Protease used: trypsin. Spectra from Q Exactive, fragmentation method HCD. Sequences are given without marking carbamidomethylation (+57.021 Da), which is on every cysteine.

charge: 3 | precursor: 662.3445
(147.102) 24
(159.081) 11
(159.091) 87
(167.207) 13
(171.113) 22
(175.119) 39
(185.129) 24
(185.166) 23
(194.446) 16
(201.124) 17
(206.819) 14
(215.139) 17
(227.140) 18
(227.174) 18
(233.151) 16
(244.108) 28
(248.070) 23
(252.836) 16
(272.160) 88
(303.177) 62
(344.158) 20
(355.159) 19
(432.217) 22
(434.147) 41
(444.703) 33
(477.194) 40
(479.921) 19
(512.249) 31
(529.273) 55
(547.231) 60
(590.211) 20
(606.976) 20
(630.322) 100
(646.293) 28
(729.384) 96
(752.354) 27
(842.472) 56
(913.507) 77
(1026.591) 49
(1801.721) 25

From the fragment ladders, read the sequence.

The neutral mass calculated from the precursor m/z 662.3445 and charge 3+ is 1984.012 Da.

y ions in order from the C-terminus, measured from water plus a proton (19.018):
y1 175.119: +156.101 = R
y2 303.177: +128.058 = Q
y3 432.217: +129.040 = E
y4 529.273: +97.056 = P
y5 630.322: +101.049 = T
y6 729.384: +99.062 = V
y7 842.472: +113.088 = L/I
y8 913.507: +71.035 = A
y9 1026.591: +113.084 = L/I
Last y ion to whole peptide (MH+): 958.43 = residues left unassigned

In the b series, reading runs from the N-terminus and begins at a proton (1.007):
b2 248.070: +247.063 = maybe C(+57.02) + S; order not shown
b3 434.147: +186.077 = W
b4 547.231: +113.084 = L/I
b5 646.293: +99.062 = V

From b 646.293, y 1026.591 and the neutral mass: 313.14 = residues left unassigned

Together the steps give <gap 247.063>WLV<gap 313.14>LALVTPEQR, with each open stretch written as its mass. Leu and Ile weigh the same, so both are written L.

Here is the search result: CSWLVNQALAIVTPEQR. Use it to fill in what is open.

247.063 Da is C[+57.0215]S, whose residues add up to 247.063.
313.14 Da is NQA, whose residues add up to 313.139.
The whole peptide comes to 1984.020 Da, against 1984.012 measured.

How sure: 99%
Labelled peaks: W immonium 159.091, y1 175.119, AL internal 185.129, VT internal 201.124, b2 248.070, y2 303.177, PEQ internal 355.159, y3 432.217, b3 434.147, y4-NH3 512.249, y4 529.273, b4 547.231, y5 630.322, b5 646.293, y6 729.384, y7 842.472, y8 913.507, y9 1026.591